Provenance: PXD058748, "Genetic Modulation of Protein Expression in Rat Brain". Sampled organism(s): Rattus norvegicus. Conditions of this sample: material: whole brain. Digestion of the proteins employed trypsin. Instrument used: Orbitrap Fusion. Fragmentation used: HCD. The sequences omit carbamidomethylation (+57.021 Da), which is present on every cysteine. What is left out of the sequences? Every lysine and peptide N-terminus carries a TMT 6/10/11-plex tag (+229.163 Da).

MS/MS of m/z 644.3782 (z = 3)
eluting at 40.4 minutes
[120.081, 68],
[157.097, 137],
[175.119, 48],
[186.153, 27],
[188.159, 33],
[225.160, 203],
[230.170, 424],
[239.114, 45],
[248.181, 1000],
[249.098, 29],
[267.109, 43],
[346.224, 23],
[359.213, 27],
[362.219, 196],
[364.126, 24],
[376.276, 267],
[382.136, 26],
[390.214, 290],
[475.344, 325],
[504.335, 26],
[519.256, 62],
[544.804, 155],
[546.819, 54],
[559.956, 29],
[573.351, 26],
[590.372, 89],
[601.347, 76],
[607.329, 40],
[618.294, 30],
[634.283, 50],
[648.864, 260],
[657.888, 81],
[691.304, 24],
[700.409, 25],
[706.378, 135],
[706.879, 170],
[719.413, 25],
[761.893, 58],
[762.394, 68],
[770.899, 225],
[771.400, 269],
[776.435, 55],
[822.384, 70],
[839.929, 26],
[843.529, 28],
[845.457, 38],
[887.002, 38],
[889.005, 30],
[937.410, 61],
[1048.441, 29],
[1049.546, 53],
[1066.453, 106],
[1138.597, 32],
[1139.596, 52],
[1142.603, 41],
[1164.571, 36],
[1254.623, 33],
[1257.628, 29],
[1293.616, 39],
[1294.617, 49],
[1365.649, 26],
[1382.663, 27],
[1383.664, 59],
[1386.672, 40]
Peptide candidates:
  KQEEDLLIEISR, probable, 90%
Formula: C79[13C]8H149N19[15N]2O27
Precursor mass error: -0.7 ppm
Matched intensity: 13%
From protein: Choline/ethanolamine kinase (Chkb, O54783)
Species: Rattus norvegicus
Residues the ladder does not order: K1-D5, I8-S11
Ions assigned:
[120.081, 68] unassigned,
[157.097, 137] unassigned,
[175.119, 48] y1,
[186.153, 27] unassigned,
[188.159, 33] unassigned,
[225.160, 203] unassigned,
[230.170, 424] tag ion,
[239.114, 45] unassigned,
[248.181, 1000] unassigned,
[249.098, 29] unassigned,
[267.109, 43] unassigned,
[346.224, 23] unassigned,
[359.213, 27] unassigned,
[362.219, 196] unassigned,
[364.126, 24] unassigned,
[376.276, 267] unassigned,
[382.136, 26] unassigned,
[390.214, 290] unassigned,
[475.344, 325] unassigned,
[504.335, 26] unassigned,
[519.256, 62] unassigned,
[544.804, 155] b5^2,
[546.819, 54] unassigned,
[559.956, 29] unassigned,
[573.351, 26] unassigned,
[590.372, 89] unassigned,
[601.347, 76] b6^2,
[607.329, 40] unassigned,
[618.294, 30] unassigned,
[634.283, 50] unassigned,
[648.864, 260] unassigned,
[657.888, 81] b7^2,
[691.304, 24] unassigned,
[700.409, 25] unassigned,
[706.378, 135] unassigned,
[706.879, 170] unassigned,
[719.413, 25] unassigned,
[761.893, 58] unassigned,
[762.394, 68] unassigned,
[770.899, 225] unassigned,
[771.400, 269] unassigned,
[776.435, 55] unassigned,
[822.384, 70] unassigned,
[839.929, 26] unassigned,
[843.529, 28] y7,
[845.457, 38] unassigned,
[887.002, 38] unassigned,
[889.005, 30] unassigned,
[937.410, 61] unassigned,
[1048.441, 29] unassigned,
[1049.546, 53] unassigned,
[1066.453, 106] unassigned,
[1138.597, 32] unassigned,
[1139.596, 52] unassigned,
[1142.603, 41] unassigned,
[1164.571, 36] unassigned,
[1254.623, 33] unassigned,
[1257.628, 29] unassigned,
[1293.616, 39] unassigned,
[1294.617, 49] unassigned,
[1365.649, 26] unassigned,
[1382.663, 27] unassigned,
[1383.664, 59] unassigned,
[1386.672, 40] unassigned